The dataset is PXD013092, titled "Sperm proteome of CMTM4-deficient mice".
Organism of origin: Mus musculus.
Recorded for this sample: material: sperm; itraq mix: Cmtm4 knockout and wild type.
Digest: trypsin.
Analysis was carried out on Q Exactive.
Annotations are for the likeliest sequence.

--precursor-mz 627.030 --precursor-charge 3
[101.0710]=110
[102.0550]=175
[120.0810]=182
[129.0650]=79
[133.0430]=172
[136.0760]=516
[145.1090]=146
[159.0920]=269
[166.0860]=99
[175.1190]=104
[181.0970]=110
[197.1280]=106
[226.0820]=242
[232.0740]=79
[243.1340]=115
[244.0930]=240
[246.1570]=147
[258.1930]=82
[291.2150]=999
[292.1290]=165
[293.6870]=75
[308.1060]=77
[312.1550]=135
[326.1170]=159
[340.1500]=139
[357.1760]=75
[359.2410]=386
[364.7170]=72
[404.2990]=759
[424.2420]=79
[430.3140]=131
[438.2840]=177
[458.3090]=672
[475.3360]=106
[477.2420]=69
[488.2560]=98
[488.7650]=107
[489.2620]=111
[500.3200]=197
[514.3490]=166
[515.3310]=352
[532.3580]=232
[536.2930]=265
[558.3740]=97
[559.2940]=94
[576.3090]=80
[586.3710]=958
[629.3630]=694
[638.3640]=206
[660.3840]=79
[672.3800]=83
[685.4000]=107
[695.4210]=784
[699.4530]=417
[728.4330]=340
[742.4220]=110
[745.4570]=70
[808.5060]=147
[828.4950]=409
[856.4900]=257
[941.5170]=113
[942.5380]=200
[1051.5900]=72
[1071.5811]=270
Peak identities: 291.22 is y1 +K(itraq4), 404.30 is y2 +I, 532.36 is y3 +Q, 695.42 is y4 +Y, 808.51 is y5 +I, 1051.59 is y7 +NE, 246.16 is b1 +(itraq4)-T, 359.24 is b2 +I, 458.31 is b3 +V, 586.37 is b4 +Q, 699.45 is b5 +L, 828.50 is b6 +E, 942.54 is b7 +N, 1071.58 is b8 +E, 514.35 is y3-H2O, 515.33 is y3-NH3, 430.31 is a3, 558.37 is a4, 226.08 is internal EN-H2O, 243.13 is internal LE, 244.09 is internal EN, 292.13 is internal YQ, 357.18 is internal LEN, 101.07 is immonium Q, 102.06 is immonium E, 136.08 is immonium Y, 145.11 is intact tag
What it could be:
1) (itraq4)-TIVQLENEIYQIK(itraq4): secure, 99%
Theoretical neutral mass: 1878.0706 Da
Matched intensity: 63%
Bond coverage: 12 of 12
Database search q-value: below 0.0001
Protein: Pre-mRNA-splicing factor SPF27 (Bcas2, Q9D287)
Location: 198-210
Species: Mus musculus
Neutral mass: 1878.068 Da